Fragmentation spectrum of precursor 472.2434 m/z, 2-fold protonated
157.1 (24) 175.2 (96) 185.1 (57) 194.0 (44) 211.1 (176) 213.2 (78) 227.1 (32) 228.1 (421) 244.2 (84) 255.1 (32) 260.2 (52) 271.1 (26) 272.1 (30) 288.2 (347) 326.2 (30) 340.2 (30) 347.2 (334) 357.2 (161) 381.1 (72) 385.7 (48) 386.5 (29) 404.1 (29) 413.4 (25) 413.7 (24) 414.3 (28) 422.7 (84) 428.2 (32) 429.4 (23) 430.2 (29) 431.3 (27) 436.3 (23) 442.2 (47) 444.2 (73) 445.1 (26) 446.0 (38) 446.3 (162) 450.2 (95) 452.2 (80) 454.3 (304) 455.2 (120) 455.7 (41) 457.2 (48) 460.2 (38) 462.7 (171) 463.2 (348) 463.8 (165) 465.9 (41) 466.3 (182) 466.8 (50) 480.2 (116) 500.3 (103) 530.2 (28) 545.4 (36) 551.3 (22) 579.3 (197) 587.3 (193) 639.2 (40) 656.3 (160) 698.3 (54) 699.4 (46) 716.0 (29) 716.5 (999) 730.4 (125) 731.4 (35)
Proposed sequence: VQESPDLR
Est. probability: 0.99
Mods: none
Molecular formula: C39H66N12O15
Theoretical neutral mass: 942.4771 Da
Error: -5.1 ppm
Intensity explained: 49%
Bonds covered: 6 of 7
Protein: 3-hydroxyisobutyryl-coenzyme A hydrolase (AB1Y20_014266, A0AB34IGK3)
Neutral mass: 942.472 Da
Stretches of unproven order: P5-D6
Matched peaks: 175.2 y(1); 288.2 y(2); 500.3 y(4); 587.3 y(5); 716.5 y(6); 422.7 y(7)++; 228.1 b(2); 357.2 b(3); 444.2 b(4); 656.3 b(6); 157.1 y(1)-H2O; 698.3 y(6)-H2O; 211.1 b(2)-NH3; 340.2 b(3)-NH3; 639.2 b(6)-NH3; 463.2 prec-H2O++; 445.1 b(4) M+1

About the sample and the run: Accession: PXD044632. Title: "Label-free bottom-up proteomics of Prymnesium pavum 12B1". The biological source of the sample is Prymnesium parvum. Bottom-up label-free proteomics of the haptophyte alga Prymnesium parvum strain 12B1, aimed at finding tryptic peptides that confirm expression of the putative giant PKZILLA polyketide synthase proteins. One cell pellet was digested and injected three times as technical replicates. The proteins underwent trypsin digestion. For these measurements the instrument was Orbitrap Fusion and fragmentation was done by CID. MS2 resolution: low (0.5 m/z tolerance).